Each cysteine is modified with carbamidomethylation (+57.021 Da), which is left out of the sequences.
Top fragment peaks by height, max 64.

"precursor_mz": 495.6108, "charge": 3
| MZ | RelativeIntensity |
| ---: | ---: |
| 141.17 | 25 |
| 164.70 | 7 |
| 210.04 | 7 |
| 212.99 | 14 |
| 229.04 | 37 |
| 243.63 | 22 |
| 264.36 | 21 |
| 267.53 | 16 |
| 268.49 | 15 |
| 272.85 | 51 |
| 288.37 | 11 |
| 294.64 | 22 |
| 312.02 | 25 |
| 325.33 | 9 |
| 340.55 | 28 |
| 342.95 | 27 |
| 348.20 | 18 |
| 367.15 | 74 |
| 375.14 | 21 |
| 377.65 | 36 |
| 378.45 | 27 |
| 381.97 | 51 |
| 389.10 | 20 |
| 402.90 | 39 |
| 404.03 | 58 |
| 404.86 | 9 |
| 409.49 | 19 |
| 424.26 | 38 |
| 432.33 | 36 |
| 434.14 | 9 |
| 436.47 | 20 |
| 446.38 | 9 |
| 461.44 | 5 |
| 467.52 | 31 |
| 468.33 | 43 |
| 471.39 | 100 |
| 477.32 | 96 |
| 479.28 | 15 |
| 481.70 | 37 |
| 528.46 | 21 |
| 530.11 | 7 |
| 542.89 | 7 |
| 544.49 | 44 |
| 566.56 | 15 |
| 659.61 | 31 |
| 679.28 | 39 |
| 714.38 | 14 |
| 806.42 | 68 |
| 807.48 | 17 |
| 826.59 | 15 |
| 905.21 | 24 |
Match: TLHDVIFDIGGGIK, tentative
Precursor neutral mass: 1483.811 Da
Marked peaks:
m/z 471.39: b8^2
m/z 806.42: y8
m/z 404.03: y8^2
m/z 272.85: y6^2
m/z 544.49: y6
m/z 659.61: y7
m/z 467.52: b4
m/z 340.55: b6^2
m/z 807.48: y8 13C
m/z 826.59: b7
m/z 566.56: b5

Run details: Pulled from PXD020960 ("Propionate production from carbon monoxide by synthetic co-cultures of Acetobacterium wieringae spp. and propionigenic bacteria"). Organisms in this study: Acetobacterium wieringae and Anaerotignum neopropionicum DSM 3847. Experimental condition: strain: Acetobacterium wieringae strain JM + Anaerotignum neopropionicum DSM 3847; material: cell pellet; treatment: carbon monoxide with 20 mM acetate; medium: basal medium with 1 mM formate, 0.1 g/L yeast extract, 20 mM acetate, CO/N2/CO2 (50:30:20) headspace; time: day 15; extract: SDS lysate, in-gel trypsin digest; fraction: gel slice 1. The digestion used trypsin. Mass spectrometer LTQ Orbitrap, fragmentation CID. Fragment masses are of low resolution, good to about 0.5 m/z.